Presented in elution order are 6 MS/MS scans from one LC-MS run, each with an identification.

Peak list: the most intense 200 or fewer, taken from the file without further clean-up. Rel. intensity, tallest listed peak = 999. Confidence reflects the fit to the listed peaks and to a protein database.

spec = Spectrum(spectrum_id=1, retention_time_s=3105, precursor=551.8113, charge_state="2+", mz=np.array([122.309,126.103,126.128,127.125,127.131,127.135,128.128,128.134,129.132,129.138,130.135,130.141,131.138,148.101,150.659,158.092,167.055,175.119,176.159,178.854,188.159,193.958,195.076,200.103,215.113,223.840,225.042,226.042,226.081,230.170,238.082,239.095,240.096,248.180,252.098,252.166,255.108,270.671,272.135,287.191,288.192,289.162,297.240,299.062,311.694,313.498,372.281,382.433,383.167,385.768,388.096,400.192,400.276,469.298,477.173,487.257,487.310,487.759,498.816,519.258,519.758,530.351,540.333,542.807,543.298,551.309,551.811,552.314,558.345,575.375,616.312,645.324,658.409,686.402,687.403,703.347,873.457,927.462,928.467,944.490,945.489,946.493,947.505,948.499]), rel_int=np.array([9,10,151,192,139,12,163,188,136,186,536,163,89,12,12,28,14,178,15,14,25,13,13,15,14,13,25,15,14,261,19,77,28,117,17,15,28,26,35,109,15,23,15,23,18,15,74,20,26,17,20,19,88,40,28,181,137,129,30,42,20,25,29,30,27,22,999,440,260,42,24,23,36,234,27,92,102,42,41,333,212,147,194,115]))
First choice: (tmt)-GISAQQNR
Match confidence: very high, 99%
Mods: a TMT 6/10/11-plex tag on the N-terminus | Termini: one end was not made by the enzyme | Order not shown by the fragments: none
Ion assignments: reporter 126.128, reporter 127.125, reporter 127.131, reporter 127.135, reporter 128.128, reporter 128.134, reporter 129.132, reporter 129.138, reporter 130.135, reporter 130.141, reporter 131.138, y1-NH3 158.092, y1 175.119, int(AQ) 200.103, cleaved tag 230.170, y2-NH3 272.135, b1 287.191, b1 isotope 288.192, y2 289.162, a2 372.281, y3-NH3 400.192, b2 400.276, b3-H2O 469.298, b3 487.310, a4 530.351, b4-H2O 540.333, precursor-H2O 2+ 542.807, precursor-NH3 2+ 543.298, precursor 2+ 551.811, precursor 2+ isotope 552.314, b4 558.345, y5 616.312, a5 658.409, b5 686.402, b5 isotope 687.403, y6 703.347

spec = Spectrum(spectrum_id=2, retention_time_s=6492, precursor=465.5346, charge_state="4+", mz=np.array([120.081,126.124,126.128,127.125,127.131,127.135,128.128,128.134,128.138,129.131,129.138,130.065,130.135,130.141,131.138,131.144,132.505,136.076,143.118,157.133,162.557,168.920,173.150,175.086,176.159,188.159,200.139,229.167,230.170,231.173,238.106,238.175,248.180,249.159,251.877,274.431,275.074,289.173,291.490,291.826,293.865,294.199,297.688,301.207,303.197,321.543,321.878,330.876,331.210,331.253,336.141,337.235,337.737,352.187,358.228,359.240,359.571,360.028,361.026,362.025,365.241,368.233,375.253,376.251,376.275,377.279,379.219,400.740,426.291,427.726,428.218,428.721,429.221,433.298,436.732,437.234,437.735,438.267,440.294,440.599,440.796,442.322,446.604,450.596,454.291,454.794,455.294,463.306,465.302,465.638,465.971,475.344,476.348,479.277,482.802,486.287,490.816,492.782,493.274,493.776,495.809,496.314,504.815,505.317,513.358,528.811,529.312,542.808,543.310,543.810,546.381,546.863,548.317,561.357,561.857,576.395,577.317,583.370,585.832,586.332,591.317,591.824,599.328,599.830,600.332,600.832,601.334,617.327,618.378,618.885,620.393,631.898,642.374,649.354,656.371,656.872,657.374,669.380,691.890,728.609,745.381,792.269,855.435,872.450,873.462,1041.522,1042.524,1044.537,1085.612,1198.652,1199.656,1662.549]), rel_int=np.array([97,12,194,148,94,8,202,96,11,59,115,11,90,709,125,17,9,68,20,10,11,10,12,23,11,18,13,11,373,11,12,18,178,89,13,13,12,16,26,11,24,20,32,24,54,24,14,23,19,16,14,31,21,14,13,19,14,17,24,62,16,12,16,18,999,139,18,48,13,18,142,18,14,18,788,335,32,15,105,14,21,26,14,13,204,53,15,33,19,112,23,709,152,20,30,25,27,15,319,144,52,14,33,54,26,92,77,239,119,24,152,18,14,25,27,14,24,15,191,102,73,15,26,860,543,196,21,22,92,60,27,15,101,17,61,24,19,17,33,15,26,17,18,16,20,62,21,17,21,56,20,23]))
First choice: (tmt)-AHRYDLVNLAVK(tmt) selected as M+2
Match confidence: very high, 99%
Mods: a TMT 6/10/11-plex tag on the N-terminus and a TMT 6/10/11-plex tag on K12 | Order not shown by the fragments: none
Ion assignments: reporter 126.124, reporter 126.128, reporter 127.125, reporter 127.131, reporter 127.135, reporter 128.128, reporter 128.134, reporter 128.138, reporter 129.131, reporter 129.138, reporter 130.135, reporter 130.141, reporter 131.138, reporter 131.144, immonium Y 136.076, cleaved tag 230.170, cleaved tag isotope 231.173, y2 2+ 238.175, b3-NH3 2+ 289.173, b5 3+ 291.490, b5 3+ isotope 291.826, b3 2+ 297.688, b1 301.207, y1 376.275, y1 isotope 377.279, b4 2+ 379.219, b5-H2O 2+ 427.726, b5-NH3 2+ 428.218, b5-NH3 2+ isotope 428.721, b5-NH3 2+ 2nd isotope 429.221, b5 2+ 436.732, b5 2+ isotope 437.234, b5 2+ 2nd isotope 437.735, b2 438.267, y2 475.344, y2 isotope 476.348, b6 2+ 493.274, b6 2+ isotope 493.776, b7 2+ 542.808, b7 2+ isotope 543.310, b7 2+ 2nd isotope 543.810, y3 546.381, b8-NH3 2+ 591.317, b8-NH3 2+ isotope 591.824, b8 2+ 599.830, b8 2+ isotope 600.332, b8 2+ 2nd isotope 600.832, b8 2+ 3rd isotope 601.334, b9 2+ 656.371, b9 2+ isotope 656.872, b9 2+ 2nd isotope 657.374, b10 2+ 691.890, b5-NH3 855.435, b5 872.450, b8 1198.652, b8 isotope 1199.656

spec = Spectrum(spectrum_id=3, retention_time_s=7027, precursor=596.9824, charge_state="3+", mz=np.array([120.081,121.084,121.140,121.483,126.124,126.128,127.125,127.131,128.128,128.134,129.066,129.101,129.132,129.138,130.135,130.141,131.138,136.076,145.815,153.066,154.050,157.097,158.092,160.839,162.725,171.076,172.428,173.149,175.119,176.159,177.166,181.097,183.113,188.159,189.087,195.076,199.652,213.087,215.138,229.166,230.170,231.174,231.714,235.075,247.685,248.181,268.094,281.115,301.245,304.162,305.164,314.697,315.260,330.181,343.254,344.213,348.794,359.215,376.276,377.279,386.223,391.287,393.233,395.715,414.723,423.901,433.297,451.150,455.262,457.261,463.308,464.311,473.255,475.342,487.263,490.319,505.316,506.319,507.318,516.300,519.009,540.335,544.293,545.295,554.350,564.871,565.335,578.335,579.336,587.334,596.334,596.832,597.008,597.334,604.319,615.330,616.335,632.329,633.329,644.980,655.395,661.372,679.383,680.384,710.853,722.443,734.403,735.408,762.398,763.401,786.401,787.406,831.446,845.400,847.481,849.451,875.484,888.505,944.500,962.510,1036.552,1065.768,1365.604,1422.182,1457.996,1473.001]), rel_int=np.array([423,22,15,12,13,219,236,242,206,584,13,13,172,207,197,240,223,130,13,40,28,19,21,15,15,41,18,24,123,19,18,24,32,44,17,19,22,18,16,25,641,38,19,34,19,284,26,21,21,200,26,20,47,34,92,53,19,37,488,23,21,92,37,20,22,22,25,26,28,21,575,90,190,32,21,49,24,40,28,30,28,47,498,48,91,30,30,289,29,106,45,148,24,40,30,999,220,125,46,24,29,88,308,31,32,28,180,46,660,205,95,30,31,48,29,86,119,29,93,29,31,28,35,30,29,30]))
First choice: (tmt)-NEAAFLSM(ox)TDSK(tmt) selected as M+1
Match confidence: very high, 99%
Mods: a TMT 6/10/11-plex tag on the N-terminus, oxidation on M8 and a TMT 6/10/11-plex tag on K12 | Order not shown by the fragments: none
Ion assignments: immonium F 120.081, immonium F isotope 121.084, reporter 126.124, reporter 126.128, reporter 127.125, reporter 127.131, reporter 128.128, reporter 128.134, reporter 129.132, reporter 129.138, reporter 130.135, reporter 130.141, reporter 131.138, cleaved tag 230.170, cleaved tag isotope 231.174, int(SM(ox)) 235.075, b1 344.213, y1 376.276, y1 isotope 377.279, int(SM(ox)TD) 451.150, y2 463.308, y2 isotope 464.311, b2 473.255, a3 516.300, b3 544.293, b3 isotope 545.295, y3 578.335, y3 isotope 579.336, a4 587.334, b4 615.330, b4 isotope 616.335, y4-H2O 661.372, y4 679.383, y4 isotope 680.384, a5 734.403, a5 isotope 735.408, b5 762.398, b5 isotope 763.401, y6-CH4SO 849.451, b6 875.484, b7-H2O 944.500, b7 962.510

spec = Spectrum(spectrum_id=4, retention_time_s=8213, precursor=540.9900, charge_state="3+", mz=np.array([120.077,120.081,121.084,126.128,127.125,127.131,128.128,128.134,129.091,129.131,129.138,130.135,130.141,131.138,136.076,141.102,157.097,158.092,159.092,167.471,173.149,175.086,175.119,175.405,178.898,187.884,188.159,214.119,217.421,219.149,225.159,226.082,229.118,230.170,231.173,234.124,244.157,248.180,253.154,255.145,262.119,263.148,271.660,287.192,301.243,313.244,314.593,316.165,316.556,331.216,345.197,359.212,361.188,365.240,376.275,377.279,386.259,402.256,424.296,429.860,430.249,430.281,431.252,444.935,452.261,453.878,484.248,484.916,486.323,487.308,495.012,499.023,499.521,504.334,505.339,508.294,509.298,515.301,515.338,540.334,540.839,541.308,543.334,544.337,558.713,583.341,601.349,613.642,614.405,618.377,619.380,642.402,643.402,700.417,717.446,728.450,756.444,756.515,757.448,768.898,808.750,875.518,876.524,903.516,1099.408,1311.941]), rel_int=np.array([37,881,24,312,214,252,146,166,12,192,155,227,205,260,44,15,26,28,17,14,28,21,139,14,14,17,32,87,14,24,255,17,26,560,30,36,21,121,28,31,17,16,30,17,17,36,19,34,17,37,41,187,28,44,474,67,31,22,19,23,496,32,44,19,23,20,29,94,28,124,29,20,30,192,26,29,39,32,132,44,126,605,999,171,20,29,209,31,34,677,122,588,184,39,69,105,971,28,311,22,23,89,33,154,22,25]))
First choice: (tmt)-EAIVNFVNQK(tmt) selected as M+1
Match confidence: very high, 99%
Mods: a TMT 6/10/11-plex tag on the N-terminus and a TMT 6/10/11-plex tag on K10 | Order not shown by the fragments: none
Ion assignments: immonium F 120.081, immonium F isotope 121.084, reporter 126.128, reporter 127.125, reporter 127.131, reporter 128.128, reporter 128.134, reporter 129.131, reporter 129.138, reporter 130.135, reporter 130.141, reporter 131.138, int(VN) 214.119, cleaved tag 230.170, cleaved tag isotope 231.173, int(NF-CO) 234.124, y2-NH3 2+ 244.157, int(NF) 262.119, a1 331.216, b1 359.212, int(VNF) 361.188, y1 376.275, y1 isotope 377.279, a2 402.256, b2 430.249, b2 isotope 431.252, y2-H2O 486.323, y2-NH3 487.308, y2 504.334, y2 isotope 505.339, a3 515.338, b3 543.334, b3 isotope 544.337, y3-NH3 601.349, a4 614.405, y3 618.377, y3 isotope 619.380, b4 642.402, b4 isotope 643.402, y4-NH3 700.417, y4 717.446, a5 728.450, b5 756.444, b5 isotope 757.448, a6 875.518, a6 isotope 876.524, b6 903.516

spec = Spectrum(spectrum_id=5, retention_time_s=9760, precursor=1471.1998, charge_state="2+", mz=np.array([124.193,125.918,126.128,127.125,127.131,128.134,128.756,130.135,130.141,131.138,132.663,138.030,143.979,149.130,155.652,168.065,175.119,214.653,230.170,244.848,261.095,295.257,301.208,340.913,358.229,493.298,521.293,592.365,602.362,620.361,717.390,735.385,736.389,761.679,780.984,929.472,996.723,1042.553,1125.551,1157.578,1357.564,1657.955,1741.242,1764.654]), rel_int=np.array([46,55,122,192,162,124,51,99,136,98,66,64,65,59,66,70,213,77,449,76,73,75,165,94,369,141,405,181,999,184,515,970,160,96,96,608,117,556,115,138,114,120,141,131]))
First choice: (tmt)-AGYVDFENGQWATDDIPDDLNSIR selected as M+1
Match confidence: very high, 98%
Mods: a TMT 6/10/11-plex tag on the N-terminus | Order not shown by the fragments: F6-N8, G9-D14, P17-D18, L20-I23
Ion assignments: reporter 126.128, reporter 127.125, reporter 127.131, reporter 128.134, reporter 130.135, reporter 130.141, reporter 131.138, y1 175.119, cleaved tag 230.170, b1 301.208, b2 358.229, a3 493.298, b3 521.293, a4 592.365, y5 602.362, b4 620.361, y6 717.390, b5 735.385, b5 isotope 736.389, y8 929.472, y9 1042.553, b8 1125.551, y10 1157.578

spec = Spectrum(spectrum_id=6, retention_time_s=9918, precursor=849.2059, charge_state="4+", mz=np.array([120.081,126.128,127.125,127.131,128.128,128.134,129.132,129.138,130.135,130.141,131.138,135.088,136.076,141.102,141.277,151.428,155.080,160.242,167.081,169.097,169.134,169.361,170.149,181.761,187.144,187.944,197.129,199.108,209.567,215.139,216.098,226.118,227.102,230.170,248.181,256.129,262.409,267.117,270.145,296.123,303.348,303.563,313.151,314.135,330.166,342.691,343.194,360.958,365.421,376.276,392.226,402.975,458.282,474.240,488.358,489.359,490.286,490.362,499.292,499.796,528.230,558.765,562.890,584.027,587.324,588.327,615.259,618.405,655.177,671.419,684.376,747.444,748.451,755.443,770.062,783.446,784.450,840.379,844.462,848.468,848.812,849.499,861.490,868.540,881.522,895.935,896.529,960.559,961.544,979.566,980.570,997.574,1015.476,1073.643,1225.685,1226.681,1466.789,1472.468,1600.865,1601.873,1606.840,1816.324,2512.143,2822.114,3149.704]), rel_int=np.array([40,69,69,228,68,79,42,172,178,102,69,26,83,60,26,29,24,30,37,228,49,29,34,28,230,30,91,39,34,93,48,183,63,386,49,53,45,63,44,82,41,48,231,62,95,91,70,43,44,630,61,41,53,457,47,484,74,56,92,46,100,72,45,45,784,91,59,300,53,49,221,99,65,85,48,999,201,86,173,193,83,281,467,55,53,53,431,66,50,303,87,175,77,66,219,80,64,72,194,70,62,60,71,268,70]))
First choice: (tmt)-EDLPVITIDPASPQSPESVDLVNEELK(tmt) selected as M+1
Match confidence: high, 90%
Competing matches: (tmt)-EDLPVITIDPASPQ(deam)SPESVDLVNEELK(tmt) (very low, 5%)
Either deamidation, or the instrument picked a heavier isotope.
Mods: a TMT 6/10/11-plex tag on the N-terminus and a TMT 6/10/11-plex tag on K27 | Order not shown by the fragments: E1-D2, I8-D9, P10-S15, P16-D20
Ion assignments (top candidate): reporter 126.128, reporter 127.125, reporter 127.131, reporter 128.128, reporter 128.134, reporter 129.132, reporter 129.138, reporter 130.135, reporter 130.141, reporter 131.138, int(PA-CO) 141.102, int(PA) 169.097, int(PV-CO) 169.134, int(IT-CO) 187.144, int(PV) 197.129, int(PE-CO) 199.108, int(IT) 215.139, int(QS) 216.098, int(PQ) 226.118, int(PE) 227.102, cleaved tag 230.170, int(PAS) 256.129, int(SPE-H2O) 296.123, int(SPQ) 313.151, int(SPE) 314.135, int(TID) 330.166, y1 376.276, b2 474.240, y2 489.359, y2 isotope 490.362, int(PESVD) 528.230, b3 587.324, b3 isotope 588.327, y3 618.405, b4 684.376, y4 747.444, y4 isotope 748.451, b5 783.446, b5 isotope 784.450, y5 861.490, a6 868.540, b6 896.529, y6 960.559, b7-H2O 979.566, b7-H2O isotope 980.570, b7 997.574, y7 1073.643, b9 1225.685, b9 isotope 1226.681, y12 1600.865, y12 isotope 1601.873

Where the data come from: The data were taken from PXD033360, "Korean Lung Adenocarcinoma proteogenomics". The origin of the sample is Homo sapiens. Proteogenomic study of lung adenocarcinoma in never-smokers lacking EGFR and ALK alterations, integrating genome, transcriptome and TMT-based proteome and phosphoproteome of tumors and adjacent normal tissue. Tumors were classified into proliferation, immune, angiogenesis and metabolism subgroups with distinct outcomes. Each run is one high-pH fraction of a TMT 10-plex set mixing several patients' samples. Sample details: material: lung tissue; clinical group: never-smoker lung adenocarcinoma without EGFR or ALK alteration; extract: tryptic peptides, high-pH reversed-phase fraction, global proteome; fraction: 12. The peptides result from digestion with trypsin. The instrument in this experiment was Q Exactive; ions were fragmented by HCD.